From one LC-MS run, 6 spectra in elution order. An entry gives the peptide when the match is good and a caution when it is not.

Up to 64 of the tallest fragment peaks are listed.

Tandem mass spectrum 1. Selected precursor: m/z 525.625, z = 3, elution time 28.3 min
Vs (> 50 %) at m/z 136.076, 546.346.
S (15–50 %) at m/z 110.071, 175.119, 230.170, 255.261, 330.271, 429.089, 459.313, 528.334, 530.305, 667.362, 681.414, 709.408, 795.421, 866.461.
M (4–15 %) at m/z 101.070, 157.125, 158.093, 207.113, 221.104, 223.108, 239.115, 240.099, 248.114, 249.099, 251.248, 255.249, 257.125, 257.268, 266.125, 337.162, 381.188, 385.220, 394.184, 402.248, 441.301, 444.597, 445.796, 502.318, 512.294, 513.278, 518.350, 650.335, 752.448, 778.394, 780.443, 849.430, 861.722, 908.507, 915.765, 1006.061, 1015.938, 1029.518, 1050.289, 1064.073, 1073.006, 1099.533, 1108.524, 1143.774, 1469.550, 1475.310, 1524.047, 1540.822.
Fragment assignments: imm(Q) 101.07, imm(H) 110.07, imm(Y) 136.08, y1-NH3 158.09, y1 175.12, cleaved tag 230.17, internal QQ 257.13, internal QH 266.13, a1 330.27, internal AQH 337.16, y3-NH3 385.22, internal QHQ 394.18, y3 402.25, b2-H2O 441.30, b2 459.31, y4-H2O 512.29, y4-NH3 513.28, a3 518.35, b3-H2O 528.33, y4 530.31, b3 546.35, y5-NH3 650.34, y5 667.36, a4 681.41, b4 709.41, a5 752.45, y6-NH3 778.39, b5 780.44, y6 795.42, y7-NH3 849.43, y7 866.46, b6 908.51, y8 1029.52, y9-NH3 1099.53
Shortlist: {"K[TMT6plex]TSYAQHQQVR": "80%", "[TMT6plex]-KTSYAQHQQVR": "20%"}
Positional isomers that this scan does not fully resolve.
Taxon: Cyprinodon variegatus
Measured neutral mass: 1573.853 Da

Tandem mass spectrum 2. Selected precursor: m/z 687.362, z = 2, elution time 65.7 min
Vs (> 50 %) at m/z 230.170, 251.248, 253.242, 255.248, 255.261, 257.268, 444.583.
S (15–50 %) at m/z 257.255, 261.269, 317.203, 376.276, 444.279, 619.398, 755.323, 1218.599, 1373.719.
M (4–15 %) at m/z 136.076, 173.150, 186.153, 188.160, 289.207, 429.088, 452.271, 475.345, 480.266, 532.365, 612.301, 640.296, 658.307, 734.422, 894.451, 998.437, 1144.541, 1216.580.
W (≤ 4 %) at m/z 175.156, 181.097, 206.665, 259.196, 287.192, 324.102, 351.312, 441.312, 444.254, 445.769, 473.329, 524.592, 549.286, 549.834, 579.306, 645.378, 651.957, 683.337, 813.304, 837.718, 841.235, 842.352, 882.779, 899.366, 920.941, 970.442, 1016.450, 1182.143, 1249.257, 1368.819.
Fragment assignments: imm(Y) 136.08, cleaved tag 230.17, a1 289.21, b1 317.20, y1 376.28, a2 452.27, y2 475.35, b2 480.27, y3 532.37, a3 612.30, y4 619.40, b3 640.30, y5 734.42, b4 755.32, b5 842.35, y6 894.45, b7 998.44, parent 1373.72
Shortlist: {"[TMT6plex]-SYC[Carbamidomethyl]N[Deamidated]SGVK[TMT6plex]": "99%"}
Modifications: a TMT 6/10/11-plex tag on the N-terminus, carbamidomethylation on C3, deamidation on N4 and a TMT 6/10/11-plex tag on K8
Formula: C53[13C]8H98N12[15N]2O19S
Theoretical neutral mass: 1372.7062 Da
Measured neutral mass: 1372.709 Da

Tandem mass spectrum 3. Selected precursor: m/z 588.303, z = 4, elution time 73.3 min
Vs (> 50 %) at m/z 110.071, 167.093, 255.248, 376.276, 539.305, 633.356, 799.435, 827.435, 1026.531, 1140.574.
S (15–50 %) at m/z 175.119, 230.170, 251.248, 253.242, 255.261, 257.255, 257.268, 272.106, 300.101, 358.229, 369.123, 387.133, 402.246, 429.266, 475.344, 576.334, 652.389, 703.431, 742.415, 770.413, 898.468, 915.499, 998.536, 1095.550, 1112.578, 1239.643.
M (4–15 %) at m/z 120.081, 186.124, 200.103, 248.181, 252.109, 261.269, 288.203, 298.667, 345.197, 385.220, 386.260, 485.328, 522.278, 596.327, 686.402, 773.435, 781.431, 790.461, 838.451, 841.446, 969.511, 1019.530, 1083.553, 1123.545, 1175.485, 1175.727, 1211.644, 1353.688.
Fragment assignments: imm(H) 110.07, imm(F) 120.08, y1 175.12, internal AQ 200.10, cleaved tag 230.17, internal GH[Carbamidomethyl] 252.11, y2 288.20, b1 358.23, y3-NH3 385.22, y3 402.25, b2 429.27, y4-NH3 522.28, y4 539.31, b3 576.33, b4 633.36, y5 652.39, y6 781.43, b5 827.44, b6 898.47, a7 998.54, b7 1026.53, a8 1112.58, b8-NH3 1123.55, b8 1140.57, a9 1211.64, b9 1239.64, b10 1353.69
Shortlist: {"[TMT6plex]-QAFGH[Carbamidomethyl]AQNVNTDEIHNLR": "75%"}
Measured neutral mass: 2349.183 Da

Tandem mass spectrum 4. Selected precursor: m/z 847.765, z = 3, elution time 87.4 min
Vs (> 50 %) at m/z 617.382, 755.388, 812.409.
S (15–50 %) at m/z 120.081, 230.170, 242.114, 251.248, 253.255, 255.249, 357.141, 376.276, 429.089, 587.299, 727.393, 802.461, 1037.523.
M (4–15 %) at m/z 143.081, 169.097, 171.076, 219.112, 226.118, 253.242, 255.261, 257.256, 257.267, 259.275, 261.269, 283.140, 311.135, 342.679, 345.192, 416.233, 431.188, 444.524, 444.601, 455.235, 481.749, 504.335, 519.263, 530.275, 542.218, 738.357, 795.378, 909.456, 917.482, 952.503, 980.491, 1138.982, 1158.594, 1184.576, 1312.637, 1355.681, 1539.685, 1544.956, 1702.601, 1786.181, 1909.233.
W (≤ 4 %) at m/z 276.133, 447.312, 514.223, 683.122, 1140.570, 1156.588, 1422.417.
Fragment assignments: imm(F) 120.08, internal P[Oxidation]G-CO 143.08, internal PA 169.10, internal P[Oxidation]G 171.08, internal FA 219.11, internal GPA 226.12, cleaved tag 230.17, internal QP[Oxidation] 242.11, internal AGF 276.13, internal GPAG 283.14, internal P[Oxidation]GAD 357.14, y1 376.28, b2 416.23, y2 447.31, y3 504.34, b3 530.28, internal P[Oxidation]GADGQ 542.22, b4 587.30, y4 617.38, a6 727.39, b6-NH3 738.36, b6 755.39, b7-NH3 795.38, y6 802.46, b7 812.41, b8 909.46, y7 917.48, a9 952.50, b9 980.49, b10 1037.52, y10-H2O 1140.57, a11 1156.59, y10 1158.59, b11 1184.58, b13 1312.64
Shortlist: {"[TMT6plex]-GENGPAGPAGFAGAP[Oxidation]GADGQP[Oxidation]GAK[TMT6plex]": "70%"}
Measured neutral mass: 2540.273 Da

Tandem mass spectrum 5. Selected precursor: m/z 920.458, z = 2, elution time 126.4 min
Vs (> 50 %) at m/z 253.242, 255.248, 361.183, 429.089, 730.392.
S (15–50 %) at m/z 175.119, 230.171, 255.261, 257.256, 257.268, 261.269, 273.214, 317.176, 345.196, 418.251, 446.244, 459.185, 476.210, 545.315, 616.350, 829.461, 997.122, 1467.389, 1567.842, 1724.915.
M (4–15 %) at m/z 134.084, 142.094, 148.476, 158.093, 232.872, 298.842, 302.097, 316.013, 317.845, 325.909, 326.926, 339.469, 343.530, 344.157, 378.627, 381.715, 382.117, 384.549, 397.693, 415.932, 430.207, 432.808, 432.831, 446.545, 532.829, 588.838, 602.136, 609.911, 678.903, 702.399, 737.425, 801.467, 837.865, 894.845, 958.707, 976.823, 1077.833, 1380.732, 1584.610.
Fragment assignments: y1-NH3 158.09, y1 175.12, cleaved tag 230.17, internal N[Deamidated]GE 302.10, y3-NH3 344.16, b1 345.20, y3 361.18, a2 418.25, b2 446.24, y4-NH3 459.19, y4 476.21, b3 545.32, b4 616.35, a5 702.40, b5 730.39, a6 801.47, b6 829.46
Shortlist: {"[TMT6plex]-DTVANVWYSVN[Deamidated]GER": "90%"}
Modifications: a TMT 6/10/11-plex tag on the N-terminus and deamidation on N11
Formula: C78[13C]4H123N20[15N]O27
Theoretical neutral mass: 1838.9002 Da
Taxon: Cyprinodon variegatus
Measured neutral mass: 1838.901 Da

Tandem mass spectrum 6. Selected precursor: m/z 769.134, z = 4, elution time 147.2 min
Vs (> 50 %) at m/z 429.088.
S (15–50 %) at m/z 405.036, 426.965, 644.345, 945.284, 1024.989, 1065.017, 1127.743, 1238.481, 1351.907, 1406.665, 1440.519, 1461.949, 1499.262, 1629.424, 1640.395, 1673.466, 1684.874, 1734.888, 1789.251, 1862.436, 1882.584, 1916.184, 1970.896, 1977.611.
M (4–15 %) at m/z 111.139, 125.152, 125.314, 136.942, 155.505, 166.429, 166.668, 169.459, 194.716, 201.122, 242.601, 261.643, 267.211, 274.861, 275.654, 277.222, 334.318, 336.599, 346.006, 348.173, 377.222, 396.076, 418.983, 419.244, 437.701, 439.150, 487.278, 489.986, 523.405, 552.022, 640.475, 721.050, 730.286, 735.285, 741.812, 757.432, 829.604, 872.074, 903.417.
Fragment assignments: b4 644.35, b5 757.43, y8 903.42
Shortlist: {"[TMT6plex]-AVEDLLAQMSRPEVDAQSDEPNSVSR at M+1": "60%"}
Measured neutral mass: 3072.507 Da (M+1 peak)

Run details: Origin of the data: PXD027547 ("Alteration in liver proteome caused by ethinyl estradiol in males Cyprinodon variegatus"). Sample from Cyprinodon variegatus. Peptides were generated by digestion with trypsin. MS instrument: LTQ Orbitrap Elite.